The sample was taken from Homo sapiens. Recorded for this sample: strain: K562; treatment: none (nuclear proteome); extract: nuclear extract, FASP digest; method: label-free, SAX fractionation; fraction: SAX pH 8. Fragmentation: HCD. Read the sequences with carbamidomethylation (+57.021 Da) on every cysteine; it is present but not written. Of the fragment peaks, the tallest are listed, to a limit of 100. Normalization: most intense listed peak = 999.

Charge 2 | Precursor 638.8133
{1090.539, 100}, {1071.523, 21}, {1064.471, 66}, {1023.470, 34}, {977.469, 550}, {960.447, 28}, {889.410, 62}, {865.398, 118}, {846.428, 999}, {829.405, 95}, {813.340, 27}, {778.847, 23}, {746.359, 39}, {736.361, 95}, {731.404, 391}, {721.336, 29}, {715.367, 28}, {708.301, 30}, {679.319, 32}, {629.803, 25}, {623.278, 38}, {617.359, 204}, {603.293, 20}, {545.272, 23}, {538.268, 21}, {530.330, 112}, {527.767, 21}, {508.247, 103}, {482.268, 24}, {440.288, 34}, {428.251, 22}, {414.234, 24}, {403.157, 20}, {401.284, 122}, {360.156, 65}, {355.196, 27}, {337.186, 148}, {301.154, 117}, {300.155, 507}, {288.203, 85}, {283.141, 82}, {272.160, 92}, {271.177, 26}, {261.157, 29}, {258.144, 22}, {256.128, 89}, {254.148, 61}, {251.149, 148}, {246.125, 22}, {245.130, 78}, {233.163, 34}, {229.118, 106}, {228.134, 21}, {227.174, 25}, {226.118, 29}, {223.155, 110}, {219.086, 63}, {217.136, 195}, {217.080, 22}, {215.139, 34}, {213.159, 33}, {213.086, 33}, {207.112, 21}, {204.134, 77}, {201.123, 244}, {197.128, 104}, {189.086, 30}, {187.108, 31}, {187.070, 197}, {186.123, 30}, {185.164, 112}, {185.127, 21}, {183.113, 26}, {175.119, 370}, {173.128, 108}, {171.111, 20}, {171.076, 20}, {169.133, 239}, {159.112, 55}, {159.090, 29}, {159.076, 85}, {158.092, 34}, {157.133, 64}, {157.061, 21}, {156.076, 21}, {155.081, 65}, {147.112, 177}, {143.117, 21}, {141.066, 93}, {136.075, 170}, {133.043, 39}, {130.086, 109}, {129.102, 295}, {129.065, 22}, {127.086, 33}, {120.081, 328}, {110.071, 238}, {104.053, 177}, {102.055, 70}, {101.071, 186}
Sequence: ADLMDNSELIR
Confidence: 0.99
Not ruled out: none
Modifications: none
Formula: C52H89N15O20S
Intensity explained: 50%
Cleavages seen: 10 of 10
Neutral mass: 1275.612 Da
Assigned peaks: y1 = 175.119; y2 = 288.203; y3 = 401.284; y4 = 530.330; y5 = 617.359; y6 = 731.404; y7 = 846.428; y8 = 977.469; y10(2+) = 603.293; b2 = 187.070; b3 = 300.155; y1-17 = 158.092; y2-17 = 271.177; y7-17 = 829.405; y8-17 = 960.447; a2 = 159.076; a3 = 272.160; parent-18(2+) = 629.803; internal SE-28 = 189.086; internal DL-28 = 201.123; internal SE = 217.080; internal LM-28 = 217.136; internal LI = 227.174; internal DL = 229.118; internal LM = 245.130; internal DLM = 360.156; Imm-E = 102.055; Imm-M = 104.053